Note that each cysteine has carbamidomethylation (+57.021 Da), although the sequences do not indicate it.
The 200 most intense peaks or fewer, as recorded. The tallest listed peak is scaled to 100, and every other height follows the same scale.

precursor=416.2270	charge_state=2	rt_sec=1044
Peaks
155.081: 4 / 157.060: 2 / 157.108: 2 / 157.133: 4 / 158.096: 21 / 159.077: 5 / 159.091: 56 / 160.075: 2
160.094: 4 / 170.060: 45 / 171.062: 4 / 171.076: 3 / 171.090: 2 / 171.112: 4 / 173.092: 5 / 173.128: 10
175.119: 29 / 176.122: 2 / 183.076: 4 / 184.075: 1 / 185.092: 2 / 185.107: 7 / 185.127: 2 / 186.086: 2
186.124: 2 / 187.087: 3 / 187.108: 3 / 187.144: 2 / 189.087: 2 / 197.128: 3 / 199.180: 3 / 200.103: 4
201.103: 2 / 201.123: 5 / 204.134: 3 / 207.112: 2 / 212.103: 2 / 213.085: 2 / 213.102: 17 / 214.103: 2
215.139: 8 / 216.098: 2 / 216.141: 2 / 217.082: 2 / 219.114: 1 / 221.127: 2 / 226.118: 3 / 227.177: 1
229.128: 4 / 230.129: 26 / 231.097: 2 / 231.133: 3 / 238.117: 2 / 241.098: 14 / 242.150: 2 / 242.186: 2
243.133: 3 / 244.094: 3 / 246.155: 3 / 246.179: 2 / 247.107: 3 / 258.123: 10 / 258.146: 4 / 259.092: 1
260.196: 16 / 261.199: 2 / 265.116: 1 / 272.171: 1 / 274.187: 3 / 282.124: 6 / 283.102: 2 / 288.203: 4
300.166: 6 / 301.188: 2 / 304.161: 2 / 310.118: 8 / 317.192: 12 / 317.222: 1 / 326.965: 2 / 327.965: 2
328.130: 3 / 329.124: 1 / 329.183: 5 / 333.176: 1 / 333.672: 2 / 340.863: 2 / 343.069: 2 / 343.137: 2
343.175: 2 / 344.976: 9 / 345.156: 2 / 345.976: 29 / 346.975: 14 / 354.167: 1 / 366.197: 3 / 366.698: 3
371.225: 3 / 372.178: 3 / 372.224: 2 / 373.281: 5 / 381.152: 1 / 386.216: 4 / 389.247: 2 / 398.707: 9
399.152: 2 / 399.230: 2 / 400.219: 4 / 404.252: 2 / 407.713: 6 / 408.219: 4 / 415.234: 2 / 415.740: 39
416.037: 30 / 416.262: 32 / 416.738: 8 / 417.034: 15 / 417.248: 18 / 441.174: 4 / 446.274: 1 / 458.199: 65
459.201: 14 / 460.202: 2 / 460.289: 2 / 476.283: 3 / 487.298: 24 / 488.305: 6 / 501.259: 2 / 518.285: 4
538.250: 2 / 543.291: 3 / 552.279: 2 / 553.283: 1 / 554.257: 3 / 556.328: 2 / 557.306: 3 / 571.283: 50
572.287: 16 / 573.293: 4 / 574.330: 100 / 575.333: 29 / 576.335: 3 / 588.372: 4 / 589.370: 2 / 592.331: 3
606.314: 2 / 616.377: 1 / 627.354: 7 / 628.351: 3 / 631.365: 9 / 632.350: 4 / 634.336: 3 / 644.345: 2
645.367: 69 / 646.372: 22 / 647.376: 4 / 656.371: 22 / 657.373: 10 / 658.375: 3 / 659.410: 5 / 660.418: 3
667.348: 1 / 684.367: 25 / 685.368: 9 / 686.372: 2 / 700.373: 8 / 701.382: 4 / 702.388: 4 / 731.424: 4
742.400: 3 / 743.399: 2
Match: WASAVAAR
Confidence: almost certain
Lower-ranked matches: none close
Modified residues: none
Molecular formula: C37H58N12O10
Precursor error: -0.5 ppm
Share of listed intensity explained: 34%
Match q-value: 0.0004
Measured neutral mass: 830.439 Da
Residues the ladder does not order: A4-V5
Fragment matches:
y1 +R: 175.12
y2 +A: 246.16
y3 +A: 317.19
y5 +AV: 487.30
y6 +S: 574.33
y7 +A: 645.37
b2 +WA: 258.12
b3 +S: 345.16
y1-H2O: 157.11
y2-NH3: 229.13
y3-NH3: 300.17
y4-NH3: 399.23
y6-NH3: 557.31
y7-H2O: 627.35
a2: 230.13
p-NH3 2+: 407.71
int(AVA): 242.15
int(SAV): 258.15
int(ASAV): 329.18
Imm-W: 159.09
Imm-W 13C: 160.09
y1 13C: 176.12
a2 13C: 231.13
y5 13C: 488.31
y6 13C: 575.33
y6 13C2: 576.34
y7 13C: 646.37
y7 13C2: 647.38

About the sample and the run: The sample was sourced from Nicotiana benthamiana. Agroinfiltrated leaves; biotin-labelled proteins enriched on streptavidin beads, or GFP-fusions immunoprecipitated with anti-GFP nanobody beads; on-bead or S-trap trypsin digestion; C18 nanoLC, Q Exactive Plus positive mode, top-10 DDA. The digestion used trypsin. Fragmentation type: HCD.